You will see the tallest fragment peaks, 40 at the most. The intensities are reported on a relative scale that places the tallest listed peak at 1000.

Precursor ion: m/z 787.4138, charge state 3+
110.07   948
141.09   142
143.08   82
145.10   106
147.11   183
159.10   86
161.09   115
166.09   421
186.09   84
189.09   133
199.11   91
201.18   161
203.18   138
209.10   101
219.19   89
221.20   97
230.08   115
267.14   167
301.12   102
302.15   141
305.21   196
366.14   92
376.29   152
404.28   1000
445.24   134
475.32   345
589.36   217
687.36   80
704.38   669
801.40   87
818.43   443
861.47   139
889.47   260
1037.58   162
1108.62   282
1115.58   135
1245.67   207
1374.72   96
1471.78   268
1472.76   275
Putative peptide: (+304.21)-VANDNAPEHALRPGFLSTF - confident, 99%
PTMs: an iTRAQ 8-plex tag on the N-terminus
Formula: C99[13C]7H162N29[15N]O31
Monoisotopic mass: 2359.2227 Da
Precursor error: -1.3 ppm
Share of listed intensity explained: 79%
Bond coverage: 12 of 18
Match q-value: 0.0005
Measured neutral mass: 2359.220 Da
Stretches of unproven order: L11-S17
Ion assignments:
110.07   948 [Imm-H]
141.09   142 [?]
143.08   82 [?]
145.10   106 [?]
147.11   183 [?]
159.10   86 [?]
161.09   115 [ST-CO internal]
166.09   421 [y1+]
186.09   84 [AN internal]
189.09   133 [ST internal]
199.11   91 [?]
201.18   161 [?]
203.18   138 [?]
209.10   101 [HA internal]
219.19   89 [?]
221.20   97 [?]
230.08   115 [ND internal]
267.14   167 [y2+]
301.12   102 [AND internal]
302.15   141 [PGF internal]
305.21   196 [?]
366.14   92 [?]
376.29   152 [a1+]
404.28   1000 [b1+]
445.24   134 [?]
475.32   345 [b2+]
589.36   217 [b3+]
687.36   80 [b4-NH3+]
704.38   669 [b4+]
801.40   87 [b5-NH3+]
818.43   443 [b5+]
861.47   139 [a6+]
889.47   260 [b6+]
1037.58   162 [y9+]
1108.62   282 [y10+]
1115.58   135 [b8+]
1245.67   207 [y11+]
1374.72   96 [y12+]
1471.78   268 [y13+]
1472.76   275 [?]

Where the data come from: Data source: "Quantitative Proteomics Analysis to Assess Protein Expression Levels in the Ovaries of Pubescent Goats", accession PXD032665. Source species: Capra hircus. Recorded for this sample: strain: Anhui white goat; material: ovary; itraq mix: prepubertal and pubertal ovaries. Digestion protease: trypsin. Run on Q Exactive HF.